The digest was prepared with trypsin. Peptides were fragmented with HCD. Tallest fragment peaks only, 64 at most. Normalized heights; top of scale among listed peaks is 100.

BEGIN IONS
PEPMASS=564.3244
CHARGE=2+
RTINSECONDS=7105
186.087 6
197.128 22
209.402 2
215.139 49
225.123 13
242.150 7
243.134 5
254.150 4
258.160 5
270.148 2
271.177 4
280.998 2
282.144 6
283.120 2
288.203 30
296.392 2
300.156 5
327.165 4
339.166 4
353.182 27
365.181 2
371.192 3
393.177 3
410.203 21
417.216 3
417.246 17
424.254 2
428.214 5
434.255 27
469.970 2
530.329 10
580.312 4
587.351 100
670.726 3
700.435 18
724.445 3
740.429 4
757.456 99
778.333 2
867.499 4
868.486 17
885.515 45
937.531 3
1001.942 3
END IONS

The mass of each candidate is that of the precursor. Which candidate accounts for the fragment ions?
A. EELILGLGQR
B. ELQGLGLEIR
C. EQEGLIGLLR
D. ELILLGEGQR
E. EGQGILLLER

ELQGLGLEIR, option B.

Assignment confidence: very strong
Marked peaks: 186.087 (internal QG) | 215.139 (a2) | 225.123 (b2-H2O) | 242.150 (internal LQ) | 243.134 (b2) | 271.177 (y2-NH3) | 282.144 (internal GLE-H2O) | 288.203 (y2) | 300.156 (internal GLE) | 353.182 (b3-H2O) | 371.192 (b3) | 410.203 (b4-H2O) | 417.246 (y3) | 428.214 (b4) | 434.255 (y8-H2O²⁺) | 530.329 (y4) | 580.312 (b6-H2O) | 587.351 (y5) | 700.435 (y6) | 740.429 (y7-NH3) | 757.456 (y7) | 867.499 (y8-H2O) | 868.486 (y8-NH3) | 885.515 (y8)